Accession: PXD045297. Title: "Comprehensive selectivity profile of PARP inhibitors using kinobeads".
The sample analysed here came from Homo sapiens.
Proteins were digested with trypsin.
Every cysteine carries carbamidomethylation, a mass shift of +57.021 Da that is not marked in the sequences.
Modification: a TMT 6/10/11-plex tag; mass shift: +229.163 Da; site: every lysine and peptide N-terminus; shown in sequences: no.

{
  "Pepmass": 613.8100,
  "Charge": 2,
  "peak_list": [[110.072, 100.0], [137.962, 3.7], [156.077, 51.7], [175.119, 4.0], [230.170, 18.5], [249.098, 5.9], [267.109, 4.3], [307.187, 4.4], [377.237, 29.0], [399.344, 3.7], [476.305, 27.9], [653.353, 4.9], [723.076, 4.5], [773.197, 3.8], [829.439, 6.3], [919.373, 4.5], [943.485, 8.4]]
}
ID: FVHSENQH - high
PTMs: only the fixed ones
Elemental formula: C51[13C]4H80N15[15N]O16
Calculated monoisotopic mass: 1225.6043 Da
Bonds covered: 5 of 7
Neutral mass: 1225.605 Da
Cleavage: one end was not made by the enzyme
Identified fragments: 110.07 is immonium H, 156.08 is y1, 230.17 is cleaved tag, 267.11 is y2-NH3, 377.24 is b1, 476.31 is b2, 829.44 is b5, 943.49 is b6